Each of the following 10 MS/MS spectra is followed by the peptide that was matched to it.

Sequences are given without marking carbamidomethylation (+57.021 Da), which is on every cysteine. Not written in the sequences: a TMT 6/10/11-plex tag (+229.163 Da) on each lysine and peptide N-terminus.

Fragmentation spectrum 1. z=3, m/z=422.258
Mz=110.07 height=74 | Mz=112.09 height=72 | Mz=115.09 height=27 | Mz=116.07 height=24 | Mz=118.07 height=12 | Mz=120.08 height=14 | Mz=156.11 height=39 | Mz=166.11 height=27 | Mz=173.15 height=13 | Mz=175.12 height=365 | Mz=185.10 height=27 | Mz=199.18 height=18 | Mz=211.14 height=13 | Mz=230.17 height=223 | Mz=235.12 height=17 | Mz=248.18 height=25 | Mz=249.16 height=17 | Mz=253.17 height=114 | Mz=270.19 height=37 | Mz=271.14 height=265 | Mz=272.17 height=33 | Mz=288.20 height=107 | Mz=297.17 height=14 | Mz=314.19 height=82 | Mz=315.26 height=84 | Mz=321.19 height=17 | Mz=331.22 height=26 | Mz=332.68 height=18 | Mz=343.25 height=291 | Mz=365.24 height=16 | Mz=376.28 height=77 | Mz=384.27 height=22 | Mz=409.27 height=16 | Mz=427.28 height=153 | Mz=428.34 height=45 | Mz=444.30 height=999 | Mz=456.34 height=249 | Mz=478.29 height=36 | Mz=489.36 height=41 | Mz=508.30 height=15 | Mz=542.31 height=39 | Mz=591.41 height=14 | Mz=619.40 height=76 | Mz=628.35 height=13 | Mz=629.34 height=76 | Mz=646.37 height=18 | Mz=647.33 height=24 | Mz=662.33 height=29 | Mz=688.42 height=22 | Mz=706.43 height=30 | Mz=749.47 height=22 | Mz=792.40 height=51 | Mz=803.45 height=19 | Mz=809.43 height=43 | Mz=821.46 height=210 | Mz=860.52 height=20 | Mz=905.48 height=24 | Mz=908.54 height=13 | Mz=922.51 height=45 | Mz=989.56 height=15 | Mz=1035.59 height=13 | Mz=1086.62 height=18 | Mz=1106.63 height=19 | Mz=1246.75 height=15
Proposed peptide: LIYSDIRR
Probability correct: 0.99
Alternatives: -
Share of listed intensity explained: 72%
Backbone bonds with an ion: 7 of 7
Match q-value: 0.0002
Annotated peaks: 112.09 immonium R-17 | 166.11 y2^2 | 175.12 y1 | 230.17 whole tag | 270.19 int. IR | 314.19 y2-17 | 315.26 a1 | 331.22 y2 | 343.25 b1 | 427.28 y3-17 | 428.34 a2 | 444.30 y3 | 456.34 b2 | 542.31 y4-17 | 591.41 a3 | 619.40 b3 | 628.35 y5-18 | 629.34 y5-17 | 646.37 y5 | 688.42 b4-18 | 706.43 b4 | 792.40 y6-17 | 803.45 b5-18 | 809.43 y6 | 821.46 b5 | 905.48 y7-17 | 922.51 y7

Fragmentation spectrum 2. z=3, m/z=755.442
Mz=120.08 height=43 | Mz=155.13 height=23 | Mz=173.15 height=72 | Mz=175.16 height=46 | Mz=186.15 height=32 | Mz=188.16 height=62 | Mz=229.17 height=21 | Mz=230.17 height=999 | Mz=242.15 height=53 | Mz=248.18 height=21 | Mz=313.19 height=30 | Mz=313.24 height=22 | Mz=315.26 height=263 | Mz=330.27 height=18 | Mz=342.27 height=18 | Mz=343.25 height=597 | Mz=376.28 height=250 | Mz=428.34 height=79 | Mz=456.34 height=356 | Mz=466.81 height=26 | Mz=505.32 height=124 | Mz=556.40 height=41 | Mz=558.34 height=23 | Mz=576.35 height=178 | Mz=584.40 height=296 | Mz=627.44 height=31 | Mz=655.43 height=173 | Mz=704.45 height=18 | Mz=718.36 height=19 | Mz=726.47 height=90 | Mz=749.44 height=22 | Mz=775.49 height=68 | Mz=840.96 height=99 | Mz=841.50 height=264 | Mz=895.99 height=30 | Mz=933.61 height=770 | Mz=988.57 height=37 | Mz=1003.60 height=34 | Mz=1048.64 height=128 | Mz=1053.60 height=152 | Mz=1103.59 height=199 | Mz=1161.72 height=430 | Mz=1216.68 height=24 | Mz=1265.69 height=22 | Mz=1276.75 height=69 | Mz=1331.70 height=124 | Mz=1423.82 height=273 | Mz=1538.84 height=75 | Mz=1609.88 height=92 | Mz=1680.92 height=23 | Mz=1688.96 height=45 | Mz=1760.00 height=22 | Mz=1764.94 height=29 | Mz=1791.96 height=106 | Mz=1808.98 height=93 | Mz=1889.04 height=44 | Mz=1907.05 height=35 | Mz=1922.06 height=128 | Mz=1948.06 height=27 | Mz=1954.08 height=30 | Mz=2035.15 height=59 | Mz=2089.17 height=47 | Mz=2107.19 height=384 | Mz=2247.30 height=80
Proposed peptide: LIQAADFDIDKAEK
Probability correct: 0.99
Alternatives: -
Share of listed intensity explained: 83%
Backbone bonds with an ion: 13 of 13
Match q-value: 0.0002
From protein: ATP-dependent Clp protease ATP-binding subunit ClpX (clpX, P63789)
Annotated peaks: 120.08 immonium F | 230.17 whole tag | 242.15 int. IQ | 313.19 int. IQA | 315.26 a1 | 343.25 b1 | 376.28 y1 | 428.34 a2 | 456.34 b2 | 505.32 y2 | 556.40 a3 | 558.34 y3-18 | 576.35 y3 | 584.40 b3 | 627.44 a4 | 655.43 b4 | 726.47 b5 | 749.44 prec-18^3 | 840.96 y11^2 | 841.50 b6 | 895.99 y12-18^2 | 933.61 y4 | 988.57 b7 | 1048.64 y5 | 1103.59 b8 | 1161.72 y6 | 1216.68 b9 | 1276.75 y7 | 1331.70 b10 | 1423.82 y8 | 1538.84 y9 | 1609.88 y10 | 1680.92 y11 | 1688.96 b11 | 1760.00 b12 | 1791.96 y12-17 | 1808.98 y12 | 1889.04 b13 | 1922.06 y13

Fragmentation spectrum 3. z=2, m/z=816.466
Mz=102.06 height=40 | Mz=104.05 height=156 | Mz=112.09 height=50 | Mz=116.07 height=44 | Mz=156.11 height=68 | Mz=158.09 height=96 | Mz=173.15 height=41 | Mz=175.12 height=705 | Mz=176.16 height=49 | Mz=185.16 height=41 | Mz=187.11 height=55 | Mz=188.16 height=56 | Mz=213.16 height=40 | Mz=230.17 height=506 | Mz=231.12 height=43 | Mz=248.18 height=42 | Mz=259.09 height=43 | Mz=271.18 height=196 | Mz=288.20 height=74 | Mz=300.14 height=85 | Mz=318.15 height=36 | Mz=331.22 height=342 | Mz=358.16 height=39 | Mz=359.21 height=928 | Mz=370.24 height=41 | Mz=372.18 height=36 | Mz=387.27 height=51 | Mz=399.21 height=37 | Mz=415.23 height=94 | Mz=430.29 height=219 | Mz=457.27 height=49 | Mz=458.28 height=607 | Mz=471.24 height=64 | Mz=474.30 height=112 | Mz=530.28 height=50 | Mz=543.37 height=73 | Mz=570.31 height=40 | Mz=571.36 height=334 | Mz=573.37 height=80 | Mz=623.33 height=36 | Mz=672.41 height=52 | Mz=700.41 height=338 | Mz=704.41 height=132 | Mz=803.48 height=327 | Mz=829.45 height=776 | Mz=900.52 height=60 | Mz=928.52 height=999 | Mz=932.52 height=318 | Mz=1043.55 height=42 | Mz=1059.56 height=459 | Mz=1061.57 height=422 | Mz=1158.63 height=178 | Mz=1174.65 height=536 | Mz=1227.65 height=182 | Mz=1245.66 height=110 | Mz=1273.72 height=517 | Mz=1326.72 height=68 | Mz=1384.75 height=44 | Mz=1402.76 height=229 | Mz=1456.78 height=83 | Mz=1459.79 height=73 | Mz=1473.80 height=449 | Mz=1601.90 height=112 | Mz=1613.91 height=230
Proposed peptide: EVIEEVMVSVLR
Probability correct: 0.99
Alternatives: -
Share of listed intensity explained: 86%
Backbone bonds with an ion: 11 of 11
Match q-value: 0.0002
From protein: tRNA modification GTPase MnmE (mnmE, A0A0E7XZB8)
Annotated peaks: 102.06 immonium E | 104.05 immonium M | 112.09 immonium R-17 | 158.09 y1-17 | 175.12 y1 | 185.16 int. VI-28 | 187.11 int. VS | 213.16 int. VI | 230.17 whole tag | 231.12 int. VM | 259.09 int. EE | 271.18 y2-17 | 288.20 y2 | 300.14 int. MVS-18 | 318.15 int. MVS | 331.22 a1 | 358.16 int. EEV | 359.21 b1 | 370.24 y3-17 | 372.18 int. IEE | 387.27 y3 | 430.29 a2 | 457.27 y4-17 | 458.28 b2 | 471.24 int. VIEE | 474.30 y4 | 543.37 a3 | 571.36 b3 | 573.37 y5 | 672.41 a4 | 700.41 b4 | 704.41 y6 | 803.48 y7 | 829.45 b5 | 900.52 a6 | 928.52 b6 | 932.52 y8 | 1043.55 y9-18 | 1059.56 b7 | 1061.57 y9 | 1158.63 b8 | 1174.65 y10 | 1227.65 b9-18 | 1245.66 b9 | 1273.72 y11 | 1326.72 b10-18

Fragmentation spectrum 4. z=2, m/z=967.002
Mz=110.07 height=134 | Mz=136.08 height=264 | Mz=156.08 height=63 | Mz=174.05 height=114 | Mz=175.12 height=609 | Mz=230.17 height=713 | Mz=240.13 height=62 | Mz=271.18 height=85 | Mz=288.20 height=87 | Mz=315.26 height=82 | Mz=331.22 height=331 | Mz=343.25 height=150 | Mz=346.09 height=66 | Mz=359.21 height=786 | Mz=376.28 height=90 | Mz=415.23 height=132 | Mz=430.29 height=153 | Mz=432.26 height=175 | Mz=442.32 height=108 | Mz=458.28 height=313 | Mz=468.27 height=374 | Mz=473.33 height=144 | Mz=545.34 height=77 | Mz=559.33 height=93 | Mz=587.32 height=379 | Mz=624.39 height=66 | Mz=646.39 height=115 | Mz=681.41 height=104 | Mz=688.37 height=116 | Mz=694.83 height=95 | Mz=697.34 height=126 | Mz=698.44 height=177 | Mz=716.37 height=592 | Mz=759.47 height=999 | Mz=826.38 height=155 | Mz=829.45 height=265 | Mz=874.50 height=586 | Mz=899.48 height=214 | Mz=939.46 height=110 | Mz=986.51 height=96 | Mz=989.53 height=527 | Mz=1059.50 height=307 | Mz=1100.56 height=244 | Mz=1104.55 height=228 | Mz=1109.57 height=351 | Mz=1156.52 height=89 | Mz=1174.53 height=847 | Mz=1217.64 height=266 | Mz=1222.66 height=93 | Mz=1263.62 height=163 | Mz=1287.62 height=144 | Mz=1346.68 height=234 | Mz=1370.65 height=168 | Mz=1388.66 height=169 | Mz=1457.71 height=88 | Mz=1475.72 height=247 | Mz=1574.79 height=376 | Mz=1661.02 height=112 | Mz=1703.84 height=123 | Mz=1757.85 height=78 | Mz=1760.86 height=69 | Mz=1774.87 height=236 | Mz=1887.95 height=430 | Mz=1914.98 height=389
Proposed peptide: EVEEIDDDITIGSIR
Probability correct: 0.99
Alternatives: -
Share of listed intensity explained: 67%
Backbone bonds with an ion: 13 of 14
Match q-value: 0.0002
Annotated peaks: 175.12 y1 | 230.17 whole tag | 271.18 y2-17 | 288.20 y2 | 331.22 a1 | 346.09 int. DDD | 359.21 b1 | 415.23 y4-17 | 430.29 a2 | 432.26 y4 | 458.28 b2 | 545.34 y5 | 559.33 a3 | 587.32 b3 | 646.39 y6 | 688.37 a4 | 716.37 b4 | 759.47 y7 | 829.45 b5 | 874.50 y8 | 989.53 y9 | 1059.50 b7 | 1104.55 y10 | 1156.52 b8-18 | 1174.53 b8 | 1217.64 y11 | 1287.62 b9 | 1346.68 y12 | 1370.65 b10-18 | 1388.66 b10 | 1457.71 y13-18 | 1475.72 y13 | 1574.79 y14

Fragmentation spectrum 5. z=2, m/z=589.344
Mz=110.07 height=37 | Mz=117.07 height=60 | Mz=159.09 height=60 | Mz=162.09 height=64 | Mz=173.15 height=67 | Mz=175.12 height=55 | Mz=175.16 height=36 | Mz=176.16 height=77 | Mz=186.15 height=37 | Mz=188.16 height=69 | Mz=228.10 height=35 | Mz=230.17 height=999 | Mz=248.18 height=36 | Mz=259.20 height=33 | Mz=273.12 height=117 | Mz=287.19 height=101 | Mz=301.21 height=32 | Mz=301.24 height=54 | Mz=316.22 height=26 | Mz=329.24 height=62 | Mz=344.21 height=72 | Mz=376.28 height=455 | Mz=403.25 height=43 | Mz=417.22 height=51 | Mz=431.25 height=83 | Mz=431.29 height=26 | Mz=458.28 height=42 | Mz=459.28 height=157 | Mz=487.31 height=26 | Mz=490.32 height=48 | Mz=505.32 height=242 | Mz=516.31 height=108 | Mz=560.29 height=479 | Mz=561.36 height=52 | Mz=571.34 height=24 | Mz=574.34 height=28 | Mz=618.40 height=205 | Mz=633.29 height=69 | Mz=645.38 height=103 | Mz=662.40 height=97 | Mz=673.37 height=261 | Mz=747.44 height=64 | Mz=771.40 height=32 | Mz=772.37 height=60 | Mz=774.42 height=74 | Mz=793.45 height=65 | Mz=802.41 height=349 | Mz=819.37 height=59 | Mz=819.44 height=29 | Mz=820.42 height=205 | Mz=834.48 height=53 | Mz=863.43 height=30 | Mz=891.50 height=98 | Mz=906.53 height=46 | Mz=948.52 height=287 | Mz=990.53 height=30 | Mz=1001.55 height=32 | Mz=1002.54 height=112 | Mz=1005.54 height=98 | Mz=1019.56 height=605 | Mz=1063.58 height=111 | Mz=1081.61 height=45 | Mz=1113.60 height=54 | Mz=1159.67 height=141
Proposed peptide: GGSEIEK
Probability correct: 0.99
Alternatives: -
Share of listed intensity explained: 51%
Backbone bonds with an ion: 6 of 6
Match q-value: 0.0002
From protein: Small ribosomal subunit protein uS3 (rpsC, P66552)
Annotated peaks: 230.17 whole tag | 259.20 a1 | 287.19 b1 | 316.22 a2 | 344.21 b2 | 376.28 y1 | 403.25 a3 | 431.25 b3 | 487.31 y2-18 | 505.32 y2 | 560.29 b4 | 618.40 y3 | 645.38 a5 | 673.37 b5 | 747.44 y4 | 774.42 a6 | 802.41 b6 | 834.48 y5 | 891.50 y6

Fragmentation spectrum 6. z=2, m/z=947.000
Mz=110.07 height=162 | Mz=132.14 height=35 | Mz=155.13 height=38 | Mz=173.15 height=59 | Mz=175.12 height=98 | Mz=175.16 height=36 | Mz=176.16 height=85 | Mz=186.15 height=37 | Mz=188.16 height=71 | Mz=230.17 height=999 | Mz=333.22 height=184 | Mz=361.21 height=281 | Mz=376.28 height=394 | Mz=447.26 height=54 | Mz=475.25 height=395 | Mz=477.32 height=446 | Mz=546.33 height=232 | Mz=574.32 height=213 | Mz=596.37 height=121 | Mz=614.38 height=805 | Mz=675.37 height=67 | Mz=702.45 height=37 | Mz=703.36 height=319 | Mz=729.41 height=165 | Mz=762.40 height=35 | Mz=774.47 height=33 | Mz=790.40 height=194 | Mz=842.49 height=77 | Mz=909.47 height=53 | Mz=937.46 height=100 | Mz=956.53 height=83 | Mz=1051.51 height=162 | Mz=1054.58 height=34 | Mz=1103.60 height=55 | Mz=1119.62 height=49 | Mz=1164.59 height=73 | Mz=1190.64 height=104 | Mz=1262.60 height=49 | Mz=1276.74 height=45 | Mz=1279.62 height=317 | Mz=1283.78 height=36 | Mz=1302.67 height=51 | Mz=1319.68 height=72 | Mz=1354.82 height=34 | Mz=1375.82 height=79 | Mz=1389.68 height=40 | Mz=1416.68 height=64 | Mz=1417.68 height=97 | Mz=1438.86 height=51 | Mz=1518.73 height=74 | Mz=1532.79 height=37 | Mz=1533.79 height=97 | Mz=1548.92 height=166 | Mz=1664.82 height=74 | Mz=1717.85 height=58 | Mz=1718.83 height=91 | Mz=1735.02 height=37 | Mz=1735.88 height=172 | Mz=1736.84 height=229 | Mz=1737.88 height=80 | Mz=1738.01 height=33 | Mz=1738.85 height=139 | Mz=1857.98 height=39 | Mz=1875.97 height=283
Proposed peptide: MNVESFNLDHTK
Probability correct: 0.99
Alternatives: -
Share of listed intensity explained: 72%
Backbone bonds with an ion: 11 of 11
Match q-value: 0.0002
From protein: S-ribosylhomocysteine lyase (luxS, P65329)
Annotated peaks: 110.07 immonium H | 230.17 whole tag | 333.22 a1 | 361.21 b1 | 376.28 y1 | 447.26 a2 | 475.25 b2 | 477.32 y2 | 546.33 a3 | 574.32 b3 | 596.37 y3-18 | 614.38 y3 | 675.37 a4 | 703.36 b4 | 729.41 y4 | 762.40 a5 | 790.40 b5 | 842.49 y5 | 909.47 a6 | 937.46 b6 | 956.53 y6 | 1051.51 b7 | 1103.60 y7 | 1164.59 b8 | 1190.64 y8 | 1262.60 b9-17 | 1279.62 b9 | 1319.68 y9 | 1416.68 b10 | 1417.68 b10 13C | 1532.79 y11

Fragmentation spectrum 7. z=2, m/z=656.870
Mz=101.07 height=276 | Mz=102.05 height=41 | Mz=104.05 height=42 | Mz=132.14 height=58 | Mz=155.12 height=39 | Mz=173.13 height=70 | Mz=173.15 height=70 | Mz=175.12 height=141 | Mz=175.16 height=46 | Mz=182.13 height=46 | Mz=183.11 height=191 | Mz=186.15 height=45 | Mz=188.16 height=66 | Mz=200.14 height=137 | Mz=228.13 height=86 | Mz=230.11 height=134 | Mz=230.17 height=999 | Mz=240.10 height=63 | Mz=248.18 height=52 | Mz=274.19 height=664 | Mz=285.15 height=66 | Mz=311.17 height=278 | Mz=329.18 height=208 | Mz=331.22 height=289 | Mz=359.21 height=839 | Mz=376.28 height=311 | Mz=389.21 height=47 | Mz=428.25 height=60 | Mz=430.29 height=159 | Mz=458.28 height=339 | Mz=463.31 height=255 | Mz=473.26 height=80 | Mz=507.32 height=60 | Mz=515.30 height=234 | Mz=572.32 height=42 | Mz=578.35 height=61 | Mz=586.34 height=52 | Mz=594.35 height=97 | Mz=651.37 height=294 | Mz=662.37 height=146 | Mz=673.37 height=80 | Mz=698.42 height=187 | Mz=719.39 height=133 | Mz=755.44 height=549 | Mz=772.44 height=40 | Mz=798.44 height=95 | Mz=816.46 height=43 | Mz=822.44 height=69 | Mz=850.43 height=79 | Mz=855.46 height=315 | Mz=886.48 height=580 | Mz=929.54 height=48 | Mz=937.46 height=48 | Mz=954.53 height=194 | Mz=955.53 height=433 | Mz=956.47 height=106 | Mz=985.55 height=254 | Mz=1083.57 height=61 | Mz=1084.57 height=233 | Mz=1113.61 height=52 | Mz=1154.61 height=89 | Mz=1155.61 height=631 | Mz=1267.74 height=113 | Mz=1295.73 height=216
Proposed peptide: EVGFGMSK
Probability correct: 0.99
Alternatives: -
Share of listed intensity explained: 42%
Backbone bonds with an ion: 7 of 7
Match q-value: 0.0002
Annotated peaks: 102.05 immonium E | 104.05 immonium M | 230.17 whole tag | 331.22 a1 | 359.21 b1 | 376.28 y1 | 430.29 a2 | 458.28 b2 | 463.31 y2 | 515.30 b3 | 594.35 y3 | 651.37 y4 | 662.37 b4 | 719.39 b5 | 798.44 y5 | 822.44 a6 | 850.43 b6 | 855.46 y6 | 937.46 b7 | 954.53 y7

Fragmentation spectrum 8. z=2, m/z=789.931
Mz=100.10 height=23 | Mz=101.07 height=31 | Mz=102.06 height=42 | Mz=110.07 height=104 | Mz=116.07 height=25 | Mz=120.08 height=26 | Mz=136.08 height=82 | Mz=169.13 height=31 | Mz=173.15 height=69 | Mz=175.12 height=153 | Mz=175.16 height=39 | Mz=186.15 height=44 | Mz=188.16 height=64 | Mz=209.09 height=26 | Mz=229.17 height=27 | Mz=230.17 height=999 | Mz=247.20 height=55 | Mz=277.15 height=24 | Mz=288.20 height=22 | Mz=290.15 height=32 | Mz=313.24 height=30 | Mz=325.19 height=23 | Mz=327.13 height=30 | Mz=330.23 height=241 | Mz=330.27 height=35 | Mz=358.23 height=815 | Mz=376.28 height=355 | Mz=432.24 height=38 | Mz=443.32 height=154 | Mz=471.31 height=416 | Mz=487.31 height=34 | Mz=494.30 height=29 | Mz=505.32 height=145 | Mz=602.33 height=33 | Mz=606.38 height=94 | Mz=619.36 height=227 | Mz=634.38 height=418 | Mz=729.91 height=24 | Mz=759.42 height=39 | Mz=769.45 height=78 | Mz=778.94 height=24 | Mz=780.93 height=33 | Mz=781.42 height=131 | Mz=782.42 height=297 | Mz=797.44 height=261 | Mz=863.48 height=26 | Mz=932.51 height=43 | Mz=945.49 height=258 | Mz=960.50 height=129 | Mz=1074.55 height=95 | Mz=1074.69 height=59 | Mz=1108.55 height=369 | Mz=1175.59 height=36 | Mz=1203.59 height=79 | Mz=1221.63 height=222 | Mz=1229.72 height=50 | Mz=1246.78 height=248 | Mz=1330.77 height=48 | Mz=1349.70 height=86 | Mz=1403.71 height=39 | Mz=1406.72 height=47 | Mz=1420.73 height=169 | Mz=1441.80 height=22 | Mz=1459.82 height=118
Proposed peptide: QIYYYNEK
Probability correct: 0.99
Alternatives: -
Share of listed intensity explained: 76%
Backbone bonds with an ion: 7 of 7
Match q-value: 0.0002
Annotated peaks: 101.07 immonium Q | 102.06 immonium E | 136.08 immonium Y | 230.17 whole tag | 277.15 int. IY | 327.13 int. YY | 330.23 a1 | 358.23 b1 | 376.28 y1 | 443.32 a2 | 471.31 b2 | 487.31 y2-18 | 505.32 y2 | 602.33 y3-17 | 606.38 a3 | 619.36 y3 | 634.38 b3 | 769.45 a4 | 780.93 prec-18^2 | 781.42 prec-17^2 | 782.42 y4 | 797.44 b4 | 932.51 a5 | 945.49 y5 | 960.50 b5 | 1074.55 b6 | 1108.55 y6 | 1175.59 a7 | 1203.59 b7 | 1221.63 y7

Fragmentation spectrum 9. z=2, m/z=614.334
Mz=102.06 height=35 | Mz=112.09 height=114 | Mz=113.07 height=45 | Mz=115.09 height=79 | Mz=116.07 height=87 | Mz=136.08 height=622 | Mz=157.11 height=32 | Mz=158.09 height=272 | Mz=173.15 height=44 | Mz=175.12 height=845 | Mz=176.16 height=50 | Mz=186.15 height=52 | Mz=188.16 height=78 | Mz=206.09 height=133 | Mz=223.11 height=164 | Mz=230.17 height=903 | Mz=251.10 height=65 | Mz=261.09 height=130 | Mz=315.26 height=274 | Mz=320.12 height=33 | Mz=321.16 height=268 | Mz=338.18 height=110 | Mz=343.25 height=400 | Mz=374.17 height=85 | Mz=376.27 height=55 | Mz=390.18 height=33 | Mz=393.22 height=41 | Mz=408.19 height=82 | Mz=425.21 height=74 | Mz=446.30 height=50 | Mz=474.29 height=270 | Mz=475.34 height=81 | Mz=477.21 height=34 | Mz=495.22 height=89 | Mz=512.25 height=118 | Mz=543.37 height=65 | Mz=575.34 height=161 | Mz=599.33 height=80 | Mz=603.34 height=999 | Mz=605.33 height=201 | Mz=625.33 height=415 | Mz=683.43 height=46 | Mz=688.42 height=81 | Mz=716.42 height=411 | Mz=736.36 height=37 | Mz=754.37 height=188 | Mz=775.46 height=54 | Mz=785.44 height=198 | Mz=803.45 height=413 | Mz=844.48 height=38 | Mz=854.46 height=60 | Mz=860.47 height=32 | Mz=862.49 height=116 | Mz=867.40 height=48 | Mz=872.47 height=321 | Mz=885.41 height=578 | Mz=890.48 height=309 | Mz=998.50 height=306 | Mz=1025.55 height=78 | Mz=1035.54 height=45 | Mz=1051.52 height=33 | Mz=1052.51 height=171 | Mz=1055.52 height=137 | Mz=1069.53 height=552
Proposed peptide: LMEISSYR
Probability correct: 0.99
Alternatives: -
Share of listed intensity explained: 80%
Backbone bonds with an ion: 7 of 7
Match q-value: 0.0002
From protein: Small ribosomal subunit protein uS13 (rpsM, P66387)
Annotated peaks: 102.06 immonium E | 112.09 immonium R-17 | 136.08 immonium Y | 157.11 y1-18 | 158.09 y1-17 | 175.12 y1 | 223.11 int. SY-28 | 230.17 whole tag | 251.10 int. SY | 261.09 int. ME | 315.26 a1 | 321.16 y2-17 | 338.18 y2 | 343.25 b1 | 374.17 int. MEI | 408.19 y3-17 | 425.21 y3 | 446.30 a2 | 474.29 b2 | 495.22 y4-17 | 512.25 y4 | 575.34 a3 | 603.34 b3 | 605.33 prec-18^2 | 625.33 y5 | 688.42 a4 | 716.42 b4 | 736.36 y6-18 | 754.37 y6 | 775.46 a5 | 785.44 b5-18 | 803.45 b5 | 862.49 a6 | 867.40 y7-18 | 872.47 b6-18 | 885.41 y7 | 890.48 b6 | 1035.54 b7-18

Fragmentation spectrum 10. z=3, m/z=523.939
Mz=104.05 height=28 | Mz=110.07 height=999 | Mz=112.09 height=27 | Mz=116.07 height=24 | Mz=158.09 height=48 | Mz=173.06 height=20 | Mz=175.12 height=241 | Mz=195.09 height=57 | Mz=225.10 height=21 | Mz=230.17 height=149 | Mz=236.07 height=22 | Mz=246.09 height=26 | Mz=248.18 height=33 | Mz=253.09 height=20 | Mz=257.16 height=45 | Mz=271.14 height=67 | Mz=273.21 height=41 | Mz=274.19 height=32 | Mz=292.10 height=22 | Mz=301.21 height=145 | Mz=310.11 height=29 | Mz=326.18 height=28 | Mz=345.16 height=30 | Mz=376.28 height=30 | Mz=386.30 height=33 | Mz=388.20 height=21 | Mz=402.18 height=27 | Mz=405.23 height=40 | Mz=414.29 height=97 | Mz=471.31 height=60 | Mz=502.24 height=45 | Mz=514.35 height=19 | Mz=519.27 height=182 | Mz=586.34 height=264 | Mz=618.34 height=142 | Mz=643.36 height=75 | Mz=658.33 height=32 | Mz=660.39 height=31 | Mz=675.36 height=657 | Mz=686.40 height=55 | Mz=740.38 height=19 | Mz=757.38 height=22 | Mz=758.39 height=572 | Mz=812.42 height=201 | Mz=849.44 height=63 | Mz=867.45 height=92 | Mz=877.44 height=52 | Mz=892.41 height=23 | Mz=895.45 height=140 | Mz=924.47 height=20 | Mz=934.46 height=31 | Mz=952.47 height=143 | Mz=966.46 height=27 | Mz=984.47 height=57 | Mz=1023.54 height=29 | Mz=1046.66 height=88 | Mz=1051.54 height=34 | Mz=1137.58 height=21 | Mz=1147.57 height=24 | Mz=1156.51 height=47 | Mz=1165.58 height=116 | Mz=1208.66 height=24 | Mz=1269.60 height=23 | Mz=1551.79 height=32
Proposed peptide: AIGDGDHGVNMVR
Probability correct: 0.99
Alternatives: -
Share of listed intensity explained: 91%
Backbone bonds with an ion: 12 of 12
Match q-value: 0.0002
Annotated peaks: 104.05 immonium M | 110.07 immonium H | 112.09 immonium R-17 | 158.09 y1-17 | 173.06 int. GD | 175.12 y1 | 195.09 int. HG | 225.10 int. DH-28 | 230.17 whole tag | 246.09 int. NM | 253.09 int. DH | 257.16 y2-17 | 271.14 int. GVN | 273.21 a1 | 274.19 y2 | 301.21 b1 | 310.11 int. GDH | 345.16 int. VNM | 386.30 a2 | 388.20 y3-17 | 402.18 int. GVNM | 405.23 y3 | 414.29 b2 | 471.31 b3 | 502.24 y4-17 | 519.27 y4 | 586.34 b4 | 618.34 y5 | 643.36 b5 | 658.33 y6-17 | 675.36 y6 | 740.38 b6-18 | 758.39 b6 | 812.42 y7 | 867.45 a7 | 877.44 b7-18 | 895.45 b7 | 924.47 a8 | 934.46 b8-18 | 952.47 b8 | 966.46 y9-18 | 984.47 y9 | 1023.54 a9 | 1051.54 b9 | 1137.58 a10 | 1147.57 b10-18 | 1156.51 y11 | 1165.58 b10 | 1269.60 y12

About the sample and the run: This one is from Staphylococcus aureus. Protease used: trypsin. The data come from Q Exactive.